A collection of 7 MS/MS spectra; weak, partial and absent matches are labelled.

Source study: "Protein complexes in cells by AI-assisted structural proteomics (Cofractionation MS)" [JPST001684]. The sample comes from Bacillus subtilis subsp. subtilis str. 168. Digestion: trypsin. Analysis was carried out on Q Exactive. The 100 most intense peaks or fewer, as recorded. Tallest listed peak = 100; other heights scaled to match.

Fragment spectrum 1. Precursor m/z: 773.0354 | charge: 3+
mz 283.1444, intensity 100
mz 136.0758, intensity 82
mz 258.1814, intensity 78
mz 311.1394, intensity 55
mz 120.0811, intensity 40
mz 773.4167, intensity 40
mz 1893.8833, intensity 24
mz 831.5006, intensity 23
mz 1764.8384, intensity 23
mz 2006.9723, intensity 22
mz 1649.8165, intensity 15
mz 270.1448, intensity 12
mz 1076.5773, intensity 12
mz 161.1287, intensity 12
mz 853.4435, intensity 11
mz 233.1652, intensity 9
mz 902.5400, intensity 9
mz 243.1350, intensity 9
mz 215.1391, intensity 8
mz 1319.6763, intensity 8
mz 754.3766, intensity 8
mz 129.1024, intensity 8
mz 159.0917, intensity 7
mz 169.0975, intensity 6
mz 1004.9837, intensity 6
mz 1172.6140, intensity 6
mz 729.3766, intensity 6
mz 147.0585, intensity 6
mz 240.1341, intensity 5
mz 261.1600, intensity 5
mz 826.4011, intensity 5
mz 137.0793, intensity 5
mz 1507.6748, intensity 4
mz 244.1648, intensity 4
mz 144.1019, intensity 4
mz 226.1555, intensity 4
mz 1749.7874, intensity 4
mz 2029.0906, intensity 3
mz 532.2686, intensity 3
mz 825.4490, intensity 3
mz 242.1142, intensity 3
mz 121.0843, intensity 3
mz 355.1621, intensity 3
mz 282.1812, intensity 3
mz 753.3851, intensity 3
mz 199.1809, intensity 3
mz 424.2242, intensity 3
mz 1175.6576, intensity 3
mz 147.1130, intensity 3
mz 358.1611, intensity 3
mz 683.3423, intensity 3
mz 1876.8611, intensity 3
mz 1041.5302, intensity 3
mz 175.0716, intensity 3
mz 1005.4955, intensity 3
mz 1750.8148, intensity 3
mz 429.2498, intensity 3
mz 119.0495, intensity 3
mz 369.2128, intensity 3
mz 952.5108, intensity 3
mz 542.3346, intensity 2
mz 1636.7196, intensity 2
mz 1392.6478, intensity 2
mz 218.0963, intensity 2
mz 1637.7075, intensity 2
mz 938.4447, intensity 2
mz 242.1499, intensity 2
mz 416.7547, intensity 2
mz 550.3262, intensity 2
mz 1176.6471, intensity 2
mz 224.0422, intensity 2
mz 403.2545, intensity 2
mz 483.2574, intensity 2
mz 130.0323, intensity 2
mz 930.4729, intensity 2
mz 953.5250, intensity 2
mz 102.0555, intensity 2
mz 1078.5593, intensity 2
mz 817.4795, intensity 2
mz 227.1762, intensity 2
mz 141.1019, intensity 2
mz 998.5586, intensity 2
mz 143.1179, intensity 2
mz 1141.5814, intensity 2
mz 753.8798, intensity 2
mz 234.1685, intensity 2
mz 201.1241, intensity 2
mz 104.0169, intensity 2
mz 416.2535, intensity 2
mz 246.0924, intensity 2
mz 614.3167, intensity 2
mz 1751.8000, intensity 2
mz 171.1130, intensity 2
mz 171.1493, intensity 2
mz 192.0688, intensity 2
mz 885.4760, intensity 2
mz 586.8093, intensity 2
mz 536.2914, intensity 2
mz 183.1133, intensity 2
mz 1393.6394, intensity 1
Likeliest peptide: YFLEDGSWFC[+71.0371]LRPSGTE[+14.0157]PK, probability 40%
What each peak is: imm(E) (102.0555), imm(F) (120.0811), imm(F) isotope (121.0843), y1-H2O (129.1024), imm(Y) (136.0758), imm(Y) isotope (137.0793), y1 (147.1130), imm(W) (159.0917), LE-CO internal (215.1391), y2-H2O (226.1555), FL-CO internal (233.1652), FL-CO internal isotope (234.1685), PSG internal (242.1142), LE internal (243.1350), y2 (244.1648), FL internal (261.1600), a2 (283.1444), b2 (311.1394), LED internal (358.1611), y3-H2O (369.2128), b3 (424.2242), y10++ (586.8093), y6-H2O (614.3167), y7 (729.3766), y12++ (753.3851), y12++ isotope (753.8798), y8 (885.4760), y16-H2O++ (938.4447), y9 (998.5586), y10 (1172.6140), y11 (1319.6763), y14 (1649.8165), y15 (1764.8384), y16-NH3 (1876.8611), y16 (1893.8833), y17 (2006.9723)

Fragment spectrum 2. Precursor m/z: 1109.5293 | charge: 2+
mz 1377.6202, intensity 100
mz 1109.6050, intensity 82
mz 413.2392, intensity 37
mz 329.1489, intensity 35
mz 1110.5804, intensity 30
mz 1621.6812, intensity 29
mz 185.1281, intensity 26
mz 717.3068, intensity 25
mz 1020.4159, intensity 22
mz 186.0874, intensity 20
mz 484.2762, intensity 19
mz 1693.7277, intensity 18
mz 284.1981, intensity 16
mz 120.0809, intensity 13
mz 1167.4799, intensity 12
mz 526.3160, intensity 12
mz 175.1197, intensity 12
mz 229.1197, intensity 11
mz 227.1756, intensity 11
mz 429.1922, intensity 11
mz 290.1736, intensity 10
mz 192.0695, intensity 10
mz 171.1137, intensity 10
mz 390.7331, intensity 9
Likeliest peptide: IAVELADEPIFTSDNPRSED, probability 90%
Modifications: none | Matched intensity: 54% | Stretches of unproven order: I1-A2, D7-E8, P9-I10, T12-D14, N15-D20
What each peak is: imm(F) (120.0809), AV internal (171.1137), b2 (185.1281), b3 (284.1981), b4 (413.2392), ELAD internal (429.1922), b5 (526.3160), y6 (717.3068), y9 (1020.4159), y10 (1167.4799), y12 (1377.6202), y14 (1621.6812)

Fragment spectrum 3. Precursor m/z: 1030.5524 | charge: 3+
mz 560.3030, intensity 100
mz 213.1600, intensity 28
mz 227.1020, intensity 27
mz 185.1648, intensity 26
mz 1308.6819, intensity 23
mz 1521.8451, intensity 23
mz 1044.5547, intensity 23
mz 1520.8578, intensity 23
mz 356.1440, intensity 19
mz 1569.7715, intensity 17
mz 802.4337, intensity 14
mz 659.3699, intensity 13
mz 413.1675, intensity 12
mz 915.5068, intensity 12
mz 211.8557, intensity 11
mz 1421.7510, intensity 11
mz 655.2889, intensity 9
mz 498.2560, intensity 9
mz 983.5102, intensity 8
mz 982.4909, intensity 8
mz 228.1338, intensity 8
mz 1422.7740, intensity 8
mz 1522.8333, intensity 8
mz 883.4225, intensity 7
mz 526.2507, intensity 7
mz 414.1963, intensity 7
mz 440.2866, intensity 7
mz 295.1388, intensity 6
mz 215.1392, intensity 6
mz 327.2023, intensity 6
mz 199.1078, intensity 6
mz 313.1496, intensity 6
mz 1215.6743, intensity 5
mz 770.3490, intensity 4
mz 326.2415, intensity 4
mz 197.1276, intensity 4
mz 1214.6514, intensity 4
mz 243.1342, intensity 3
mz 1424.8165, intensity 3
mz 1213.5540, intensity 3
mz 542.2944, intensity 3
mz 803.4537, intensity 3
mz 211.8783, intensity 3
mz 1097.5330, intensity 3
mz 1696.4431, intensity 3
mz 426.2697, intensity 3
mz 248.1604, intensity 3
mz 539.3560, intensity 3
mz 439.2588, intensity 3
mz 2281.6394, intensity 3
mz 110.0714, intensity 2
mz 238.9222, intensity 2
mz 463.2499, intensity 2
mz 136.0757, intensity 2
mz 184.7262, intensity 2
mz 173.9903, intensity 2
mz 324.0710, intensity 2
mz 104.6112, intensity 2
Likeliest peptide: LVLNVGYSHPVEIVPEEGIEIE(me)VPSQTK, probability 90%
Modifications: methylation on E22 | Matched intensity: 79% | Stretches of unproven order: L1-V2, G6-H9, P10-E12, P15-E17, G18-I19, S25-Q26, T27-K28
What each peak is: imm(H) (110.0714), imm(Y) (136.0757), a2 (185.1648), PV internal (197.1276), PE-CO internal (199.1078), b2 (213.1600), EI-CO internal (215.1392), PE internal (227.1020), LN internal (228.1338), EI internal (243.1342), y2 (248.1604), PSQ-H2O internal (295.1388), PSQ internal (313.1496), b3 (326.2415), VLN internal (327.2023), PEE internal (356.1440), PEEG internal (413.1675), PSQT internal (414.1963), VLNV internal (426.2697), b4 (440.2866), y4 (463.2499), PEEGI internal (526.2507), b5 (539.3560), y5-H2O (542.2944), y5 (560.3030), PEEGIE internal (655.2889), y6 (659.3699), y7 (802.4337), y8 (915.5068), b9 (983.5102), y9 (1044.5547), y11 (1214.6514), b12 (1308.6819), b13 (1421.7510), b14 (1520.8578), y14 (1569.7715)

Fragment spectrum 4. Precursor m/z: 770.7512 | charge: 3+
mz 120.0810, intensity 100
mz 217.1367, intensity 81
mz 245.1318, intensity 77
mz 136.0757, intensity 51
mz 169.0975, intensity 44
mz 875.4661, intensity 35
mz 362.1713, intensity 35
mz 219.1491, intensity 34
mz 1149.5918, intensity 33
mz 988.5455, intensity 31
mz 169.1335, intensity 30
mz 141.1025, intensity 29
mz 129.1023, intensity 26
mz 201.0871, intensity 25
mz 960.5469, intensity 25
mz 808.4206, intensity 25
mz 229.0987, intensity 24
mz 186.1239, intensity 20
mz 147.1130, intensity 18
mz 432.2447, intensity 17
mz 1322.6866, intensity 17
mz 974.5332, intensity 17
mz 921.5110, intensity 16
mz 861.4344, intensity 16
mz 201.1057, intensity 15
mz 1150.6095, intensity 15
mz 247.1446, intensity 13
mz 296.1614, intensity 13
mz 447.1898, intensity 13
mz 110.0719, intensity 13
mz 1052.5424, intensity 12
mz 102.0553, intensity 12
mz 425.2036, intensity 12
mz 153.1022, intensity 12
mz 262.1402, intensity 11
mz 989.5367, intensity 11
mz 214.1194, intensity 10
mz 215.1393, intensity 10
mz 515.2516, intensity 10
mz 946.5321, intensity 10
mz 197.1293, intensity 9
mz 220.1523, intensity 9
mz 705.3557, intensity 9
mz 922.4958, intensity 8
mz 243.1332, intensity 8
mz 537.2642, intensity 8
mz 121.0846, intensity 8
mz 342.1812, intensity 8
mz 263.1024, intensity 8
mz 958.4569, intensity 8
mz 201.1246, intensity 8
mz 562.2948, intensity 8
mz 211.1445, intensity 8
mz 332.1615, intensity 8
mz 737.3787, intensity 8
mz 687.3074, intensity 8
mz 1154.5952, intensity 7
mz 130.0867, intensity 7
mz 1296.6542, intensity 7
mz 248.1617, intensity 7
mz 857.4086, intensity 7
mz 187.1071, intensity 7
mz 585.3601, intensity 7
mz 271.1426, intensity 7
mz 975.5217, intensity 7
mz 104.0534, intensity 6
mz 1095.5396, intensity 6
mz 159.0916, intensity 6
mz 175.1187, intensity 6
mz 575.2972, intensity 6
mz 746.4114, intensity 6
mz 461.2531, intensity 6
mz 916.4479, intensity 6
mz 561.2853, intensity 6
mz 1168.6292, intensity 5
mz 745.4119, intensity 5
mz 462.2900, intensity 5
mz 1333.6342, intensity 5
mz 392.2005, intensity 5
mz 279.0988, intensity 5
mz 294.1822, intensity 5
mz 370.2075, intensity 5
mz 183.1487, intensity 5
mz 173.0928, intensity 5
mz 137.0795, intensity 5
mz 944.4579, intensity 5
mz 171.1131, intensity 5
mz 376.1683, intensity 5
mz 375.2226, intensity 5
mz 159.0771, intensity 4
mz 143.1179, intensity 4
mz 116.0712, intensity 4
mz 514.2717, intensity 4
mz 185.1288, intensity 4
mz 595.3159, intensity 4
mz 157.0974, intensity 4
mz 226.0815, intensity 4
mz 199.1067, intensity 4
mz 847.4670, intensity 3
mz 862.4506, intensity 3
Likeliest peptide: RYIEE(me)LGLPAYDAMVLTLTK, probability 35%
What each peak is: imm(E) (102.0553), imm(M) (104.0534), y2-NH3++ (116.0712), y1-H2O (129.1023), y1-NH3 (130.0867), imm(Y) (136.0757), imm(Y) isotope (137.0795), y1 (147.1130), y2 (248.1617), y4 (462.2900), b4 (562.2948), b5 (705.3557), a7 (847.4670), b7 (875.4661), a8 (960.5469), y9-NH3 (974.5332), b17++ (975.5217), b8 (988.5455), y10 (1154.5952), y12 (1322.6866)

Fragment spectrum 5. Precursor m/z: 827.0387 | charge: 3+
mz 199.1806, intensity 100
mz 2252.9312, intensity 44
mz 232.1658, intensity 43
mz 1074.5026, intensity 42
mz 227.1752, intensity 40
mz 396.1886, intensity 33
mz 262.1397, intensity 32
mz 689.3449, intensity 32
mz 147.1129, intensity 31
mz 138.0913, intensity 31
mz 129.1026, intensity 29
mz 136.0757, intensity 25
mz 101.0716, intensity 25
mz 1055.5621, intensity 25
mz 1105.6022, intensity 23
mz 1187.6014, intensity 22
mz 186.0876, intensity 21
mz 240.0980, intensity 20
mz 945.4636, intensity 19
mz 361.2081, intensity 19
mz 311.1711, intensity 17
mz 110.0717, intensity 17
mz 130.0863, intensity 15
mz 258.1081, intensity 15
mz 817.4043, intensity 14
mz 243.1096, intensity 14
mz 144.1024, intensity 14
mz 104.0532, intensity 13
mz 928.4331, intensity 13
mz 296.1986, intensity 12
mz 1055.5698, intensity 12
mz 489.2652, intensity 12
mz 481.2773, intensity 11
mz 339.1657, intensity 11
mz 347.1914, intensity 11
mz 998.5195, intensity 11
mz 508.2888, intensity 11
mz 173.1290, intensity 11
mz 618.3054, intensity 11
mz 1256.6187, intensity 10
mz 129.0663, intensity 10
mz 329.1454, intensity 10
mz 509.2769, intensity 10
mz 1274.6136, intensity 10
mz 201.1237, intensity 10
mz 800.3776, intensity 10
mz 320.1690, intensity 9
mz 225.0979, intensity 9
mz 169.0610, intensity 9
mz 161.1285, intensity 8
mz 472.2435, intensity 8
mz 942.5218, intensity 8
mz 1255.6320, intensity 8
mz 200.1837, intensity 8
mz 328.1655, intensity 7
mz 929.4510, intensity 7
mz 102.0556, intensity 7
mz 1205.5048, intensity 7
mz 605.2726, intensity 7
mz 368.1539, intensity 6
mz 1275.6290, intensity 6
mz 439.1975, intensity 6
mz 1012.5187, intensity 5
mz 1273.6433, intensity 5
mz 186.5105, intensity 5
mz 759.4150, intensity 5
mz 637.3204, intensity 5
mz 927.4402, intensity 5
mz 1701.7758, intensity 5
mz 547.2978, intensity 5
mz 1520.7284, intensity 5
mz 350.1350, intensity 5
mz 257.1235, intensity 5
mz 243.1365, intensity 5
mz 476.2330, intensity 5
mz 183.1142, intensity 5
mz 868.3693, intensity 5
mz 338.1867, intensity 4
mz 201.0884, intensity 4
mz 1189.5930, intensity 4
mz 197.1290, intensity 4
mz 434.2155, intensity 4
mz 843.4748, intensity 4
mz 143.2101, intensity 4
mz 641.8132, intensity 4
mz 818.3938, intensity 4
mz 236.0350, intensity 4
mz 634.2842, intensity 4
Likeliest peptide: unknown

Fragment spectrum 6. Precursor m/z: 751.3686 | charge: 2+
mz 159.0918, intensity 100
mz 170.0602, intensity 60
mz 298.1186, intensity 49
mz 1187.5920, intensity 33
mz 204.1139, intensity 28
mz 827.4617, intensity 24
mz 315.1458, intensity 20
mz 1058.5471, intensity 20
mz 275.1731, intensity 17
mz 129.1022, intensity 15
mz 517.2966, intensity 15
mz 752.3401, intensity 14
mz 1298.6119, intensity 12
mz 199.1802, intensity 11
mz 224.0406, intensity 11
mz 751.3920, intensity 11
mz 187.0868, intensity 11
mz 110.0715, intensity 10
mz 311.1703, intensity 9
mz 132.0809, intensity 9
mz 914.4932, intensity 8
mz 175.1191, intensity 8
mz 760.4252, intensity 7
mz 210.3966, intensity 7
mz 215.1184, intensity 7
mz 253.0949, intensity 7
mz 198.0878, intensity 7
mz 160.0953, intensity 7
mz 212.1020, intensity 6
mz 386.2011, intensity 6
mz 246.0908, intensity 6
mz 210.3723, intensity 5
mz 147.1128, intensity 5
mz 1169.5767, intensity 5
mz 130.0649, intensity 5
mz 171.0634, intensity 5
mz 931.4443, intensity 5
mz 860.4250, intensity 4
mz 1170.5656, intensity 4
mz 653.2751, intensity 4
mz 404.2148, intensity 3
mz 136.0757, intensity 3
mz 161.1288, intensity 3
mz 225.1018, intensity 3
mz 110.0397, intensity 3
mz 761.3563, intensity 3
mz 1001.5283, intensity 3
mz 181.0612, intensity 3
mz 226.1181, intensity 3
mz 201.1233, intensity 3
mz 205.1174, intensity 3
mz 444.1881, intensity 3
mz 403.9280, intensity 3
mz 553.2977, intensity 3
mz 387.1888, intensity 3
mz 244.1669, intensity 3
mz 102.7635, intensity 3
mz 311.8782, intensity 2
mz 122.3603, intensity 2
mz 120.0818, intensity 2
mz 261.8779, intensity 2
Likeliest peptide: WQEGSSPNVLE(me)NK, probability 50%
What each peak is: y1-H2O (129.1022), y1 (147.1128), imm(W) (159.0918), imm(W) isotope (160.0953), PN internal (212.1020), b2-NH3 (298.1186), PNV internal (311.1703), b2 (315.1458), y3-H2O (386.2011), y3-NH3 (387.1888), y3 (404.2148), b3 (444.1881), y4 (517.2966), y7 (827.4617), y8 (914.4932), y9 (1001.5283), y10 (1058.5471), y11-H2O (1169.5767), y11-NH3 (1170.5656), y11 (1187.5920), y12-NH3 (1298.6119)

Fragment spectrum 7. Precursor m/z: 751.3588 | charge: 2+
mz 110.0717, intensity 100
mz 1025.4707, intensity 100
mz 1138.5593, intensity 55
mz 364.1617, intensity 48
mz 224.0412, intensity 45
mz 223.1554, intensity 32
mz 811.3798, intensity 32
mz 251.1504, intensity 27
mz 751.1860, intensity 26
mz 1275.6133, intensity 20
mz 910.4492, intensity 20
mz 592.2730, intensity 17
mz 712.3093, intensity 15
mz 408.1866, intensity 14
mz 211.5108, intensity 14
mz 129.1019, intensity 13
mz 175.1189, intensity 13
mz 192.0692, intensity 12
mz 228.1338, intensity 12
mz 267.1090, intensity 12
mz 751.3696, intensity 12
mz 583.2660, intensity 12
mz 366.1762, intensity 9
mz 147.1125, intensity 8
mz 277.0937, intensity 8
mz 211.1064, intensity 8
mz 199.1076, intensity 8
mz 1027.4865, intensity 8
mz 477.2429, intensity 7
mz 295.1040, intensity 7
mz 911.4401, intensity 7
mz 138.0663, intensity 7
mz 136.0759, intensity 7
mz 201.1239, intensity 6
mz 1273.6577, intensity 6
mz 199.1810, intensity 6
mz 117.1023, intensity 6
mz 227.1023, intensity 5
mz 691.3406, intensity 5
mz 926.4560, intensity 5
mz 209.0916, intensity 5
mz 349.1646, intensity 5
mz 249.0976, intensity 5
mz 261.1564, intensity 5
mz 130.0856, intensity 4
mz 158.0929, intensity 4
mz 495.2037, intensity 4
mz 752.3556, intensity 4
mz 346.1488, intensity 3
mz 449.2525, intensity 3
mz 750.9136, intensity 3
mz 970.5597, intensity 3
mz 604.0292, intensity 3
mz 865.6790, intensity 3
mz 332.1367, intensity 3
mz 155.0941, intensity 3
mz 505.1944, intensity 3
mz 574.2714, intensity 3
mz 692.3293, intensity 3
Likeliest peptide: PEHIDVVEAYC[+71.0371]R, probability 90%
What each peak is: imm(H) (110.0717), imm(Y) (136.0759), y1-NH3 (158.0929), y1 (175.1189), a2 (199.1076), b2-H2O (209.0916), HI-CO internal (223.1554), b2 (227.1023), EH-H2O internal (249.0976), HI internal (251.1504), EH internal (267.1090), y2-NH3 (332.1367), b3-H2O (346.1488), y2 (349.1646), b3 (364.1617), HID internal (366.1762), a4 (449.2525), b4 (477.2429), y3-NH3 (495.2037), y4 (583.2660), b5 (592.2730), b6 (691.3406), y5 (712.3093), y6 (811.3798), y7 (910.4492), y8 (1025.4707), y9 (1138.5593), y10 (1275.6133)